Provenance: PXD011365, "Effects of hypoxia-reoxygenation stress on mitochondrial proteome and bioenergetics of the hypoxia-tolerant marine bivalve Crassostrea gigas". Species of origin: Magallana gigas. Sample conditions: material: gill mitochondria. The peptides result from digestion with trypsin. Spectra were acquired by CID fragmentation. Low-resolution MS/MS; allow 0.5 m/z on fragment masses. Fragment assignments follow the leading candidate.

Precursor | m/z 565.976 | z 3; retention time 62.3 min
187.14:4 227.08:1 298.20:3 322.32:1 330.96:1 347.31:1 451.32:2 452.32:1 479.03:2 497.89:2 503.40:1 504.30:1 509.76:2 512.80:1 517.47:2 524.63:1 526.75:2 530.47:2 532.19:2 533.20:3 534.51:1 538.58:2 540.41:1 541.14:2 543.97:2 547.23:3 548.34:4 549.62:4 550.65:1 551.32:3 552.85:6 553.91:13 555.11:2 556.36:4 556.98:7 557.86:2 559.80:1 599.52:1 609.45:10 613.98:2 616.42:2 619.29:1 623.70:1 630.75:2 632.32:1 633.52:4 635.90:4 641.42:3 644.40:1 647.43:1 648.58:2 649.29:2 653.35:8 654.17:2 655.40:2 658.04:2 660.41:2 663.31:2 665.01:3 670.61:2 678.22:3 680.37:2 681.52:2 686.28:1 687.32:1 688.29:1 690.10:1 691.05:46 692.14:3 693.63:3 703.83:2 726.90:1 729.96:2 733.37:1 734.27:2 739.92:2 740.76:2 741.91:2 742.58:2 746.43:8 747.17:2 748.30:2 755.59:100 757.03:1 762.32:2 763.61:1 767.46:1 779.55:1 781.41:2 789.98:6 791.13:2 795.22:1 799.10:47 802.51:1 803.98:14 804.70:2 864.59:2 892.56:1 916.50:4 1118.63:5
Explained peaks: 551.32 = y4, 1118.63 = y9, 609.45 = y10++, 691.05 = y11++, 755.59 = y12++, 799.10 = y13++, 187.14 = b2
Candidate: VSEYVPEIVEYIKK
Estimated confidence: 0.99
Lower-ranked matches: nothing close
Formula: C80H126N16O24; Intensity explained: 49%; Bonds covered: 6 of 13; Measured neutral mass: 1694.906 Da